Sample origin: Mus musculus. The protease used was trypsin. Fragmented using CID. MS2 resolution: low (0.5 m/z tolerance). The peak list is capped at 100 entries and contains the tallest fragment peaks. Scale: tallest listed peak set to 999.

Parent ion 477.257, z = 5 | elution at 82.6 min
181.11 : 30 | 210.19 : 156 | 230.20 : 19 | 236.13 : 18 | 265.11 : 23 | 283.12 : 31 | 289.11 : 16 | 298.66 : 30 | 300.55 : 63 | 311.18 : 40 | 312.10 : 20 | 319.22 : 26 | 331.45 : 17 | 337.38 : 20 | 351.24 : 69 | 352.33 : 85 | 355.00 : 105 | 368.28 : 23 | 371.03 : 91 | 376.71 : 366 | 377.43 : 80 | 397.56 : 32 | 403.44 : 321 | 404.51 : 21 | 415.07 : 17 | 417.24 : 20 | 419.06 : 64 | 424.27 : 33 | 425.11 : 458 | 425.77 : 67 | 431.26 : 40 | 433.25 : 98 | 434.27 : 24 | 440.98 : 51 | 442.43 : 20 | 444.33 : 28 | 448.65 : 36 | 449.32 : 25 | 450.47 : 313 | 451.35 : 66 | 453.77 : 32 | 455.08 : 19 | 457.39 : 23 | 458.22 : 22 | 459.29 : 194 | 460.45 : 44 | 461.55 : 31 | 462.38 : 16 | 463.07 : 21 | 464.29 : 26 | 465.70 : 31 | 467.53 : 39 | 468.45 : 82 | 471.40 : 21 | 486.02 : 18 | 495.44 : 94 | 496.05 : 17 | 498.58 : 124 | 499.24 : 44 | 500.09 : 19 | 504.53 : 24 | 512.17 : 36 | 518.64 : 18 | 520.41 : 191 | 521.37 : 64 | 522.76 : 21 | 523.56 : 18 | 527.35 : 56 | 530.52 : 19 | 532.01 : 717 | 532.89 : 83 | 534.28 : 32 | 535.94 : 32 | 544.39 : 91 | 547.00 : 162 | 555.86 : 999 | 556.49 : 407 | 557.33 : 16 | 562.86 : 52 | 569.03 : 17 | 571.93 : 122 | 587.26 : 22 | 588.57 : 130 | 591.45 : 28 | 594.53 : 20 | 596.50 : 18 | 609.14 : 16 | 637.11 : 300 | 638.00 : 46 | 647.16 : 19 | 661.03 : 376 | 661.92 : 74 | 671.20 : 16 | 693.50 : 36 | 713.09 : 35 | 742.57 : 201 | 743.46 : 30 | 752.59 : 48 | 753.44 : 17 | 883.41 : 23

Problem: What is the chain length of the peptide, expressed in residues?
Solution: Length: 18 residues.

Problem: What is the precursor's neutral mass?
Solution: (m/z − 1.00728) × 5 = 2381.249 Da.

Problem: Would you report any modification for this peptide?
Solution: Reportable modification: yes; a TMT 6/10/11-plex tag on K2.

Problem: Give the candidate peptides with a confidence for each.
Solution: {"NK[+229.1629]DHPAFAPLYFPTELHR": "confident, 99%"}

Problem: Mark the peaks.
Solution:
- y3, 425.11
- y6(2+), 376.71
- y7(2+), 450.47
- y8(2+), 532.01
- y9(2+), 588.57
- y10(2+), 637.11
- b3, 587.26
- b7(2+), 520.41
- b8(2+), 555.86
- b9(3+), 403.44
- b10(2+), 661.03
- b11(2+), 742.57
- b11(3+), 495.44
- b12(3+), 544.39
- a2, 444.33

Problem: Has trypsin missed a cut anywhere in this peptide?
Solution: missed=1; after K2.